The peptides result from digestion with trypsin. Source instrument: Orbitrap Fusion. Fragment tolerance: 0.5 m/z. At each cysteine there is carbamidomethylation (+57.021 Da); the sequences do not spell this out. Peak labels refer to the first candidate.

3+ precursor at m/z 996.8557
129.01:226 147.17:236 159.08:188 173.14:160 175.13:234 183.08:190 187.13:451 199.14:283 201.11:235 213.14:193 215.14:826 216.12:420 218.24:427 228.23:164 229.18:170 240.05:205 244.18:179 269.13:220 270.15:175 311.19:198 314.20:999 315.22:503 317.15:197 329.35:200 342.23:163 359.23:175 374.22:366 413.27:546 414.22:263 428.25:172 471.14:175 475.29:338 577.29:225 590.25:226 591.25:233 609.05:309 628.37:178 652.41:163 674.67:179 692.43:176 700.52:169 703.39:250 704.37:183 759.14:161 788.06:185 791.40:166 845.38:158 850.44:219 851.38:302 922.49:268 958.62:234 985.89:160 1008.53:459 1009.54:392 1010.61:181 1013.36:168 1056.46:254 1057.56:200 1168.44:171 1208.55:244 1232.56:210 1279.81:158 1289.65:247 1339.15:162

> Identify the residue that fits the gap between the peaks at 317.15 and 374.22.
The residue matching the gap of 57.07 is glycine (G), residue mass 57.02.

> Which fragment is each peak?
147.17: y1 +K, 218.24: y2 +A, 317.15: y3 +V, 159.08: y3(2+), 374.22: y4 +G, 475.29: y5 +T, 590.25: y6 +D, 703.39: y7 +L, 850.44: y8 +F, 1008.53: y10 +SA, 1208.55: y12 +SI, 1232.56: y24(2+), 958.62: y28(3+), 215.14: b2 +DV, 314.20: b3 +V, 413.27: b4 +V, 201.11: y2-17, 187.13: a2, 1279.81: y13 or y25-18(2+)

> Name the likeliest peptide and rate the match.
DVVVLEADQDRIDAGLASISAFLDTGVAK
Match probability: 0.99

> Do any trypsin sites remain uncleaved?
1, C-terminal to R11.

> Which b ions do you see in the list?
b2, b3 and b4.

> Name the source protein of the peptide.
3-hydroxybutyryl-CoA dehydrogenase (MSMEG_4115, A0QZQ9), residues 33 to 61.